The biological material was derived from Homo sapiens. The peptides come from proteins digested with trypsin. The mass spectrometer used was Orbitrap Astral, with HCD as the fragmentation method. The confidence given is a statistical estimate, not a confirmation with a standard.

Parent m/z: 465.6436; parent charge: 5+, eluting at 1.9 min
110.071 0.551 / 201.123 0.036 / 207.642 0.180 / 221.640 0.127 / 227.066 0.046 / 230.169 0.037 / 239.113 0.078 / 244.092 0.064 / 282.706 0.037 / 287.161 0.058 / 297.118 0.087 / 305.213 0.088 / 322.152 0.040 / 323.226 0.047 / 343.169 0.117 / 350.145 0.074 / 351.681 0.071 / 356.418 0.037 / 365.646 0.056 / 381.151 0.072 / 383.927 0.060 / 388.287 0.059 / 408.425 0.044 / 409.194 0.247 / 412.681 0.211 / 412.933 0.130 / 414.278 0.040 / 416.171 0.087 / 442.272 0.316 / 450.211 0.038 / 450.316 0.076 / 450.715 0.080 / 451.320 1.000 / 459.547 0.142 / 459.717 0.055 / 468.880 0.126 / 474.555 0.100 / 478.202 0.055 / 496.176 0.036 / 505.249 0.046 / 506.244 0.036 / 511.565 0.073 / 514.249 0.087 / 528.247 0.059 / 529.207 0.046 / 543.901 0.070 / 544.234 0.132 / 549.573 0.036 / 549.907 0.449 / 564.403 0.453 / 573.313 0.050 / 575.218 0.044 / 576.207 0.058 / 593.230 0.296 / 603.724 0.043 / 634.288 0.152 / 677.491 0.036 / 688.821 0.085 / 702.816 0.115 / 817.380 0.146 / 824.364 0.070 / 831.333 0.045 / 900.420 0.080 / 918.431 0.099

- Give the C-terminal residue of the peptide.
  Lysine, i.e. K.

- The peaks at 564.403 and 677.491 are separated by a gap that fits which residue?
  The gap amounts to 113.088; the matching residue is leucine or isoleucine (L/I) at residue mass 113.084.

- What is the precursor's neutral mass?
  Taking the proton mass 1.00728 off the m/z and then multiplying by 5 gives 2323.182 Da.

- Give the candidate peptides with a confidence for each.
  * [+304.2071]-HMEDTHPDHQDILK[+304.2071]: 0.99

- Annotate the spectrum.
  451.320 → y1 +K[+304.2071]
564.403 → y2 +L
282.706 → y2++
677.491 → y3 +I
442.272 → b1 +[+304.2071]-H
221.640 → b1++
573.313 → b2 +M
287.161 → b2++
351.681 → b3++ +E
817.380 → b4 +D
409.194 → b4++
918.431 → b5 +T
459.717 → b5++
528.247 → b6++ +H
634.288 → b8++ +PD
702.816 → b9++ +H
468.880 → b9+++
511.565 → b10+++ +Q
824.364 → b11++ +D
549.907 → b11+++
900.420 → b5-H2O
450.715 → b5-H2O++
414.278 → a1
239.113 → internal TH
244.092 → internal QD
350.145 → internal HPD
381.151 → internal DHQ
478.202 → internal PDHQ
496.176 → internal DHQD
593.230 → internal PDHQD
110.071 → imm(H)
305.213 → cleaved tag

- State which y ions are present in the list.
  y1, y2 and y3.

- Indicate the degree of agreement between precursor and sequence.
  The calculated m/z equals 465.6448; accordingly, the error equals -2.6 ppm.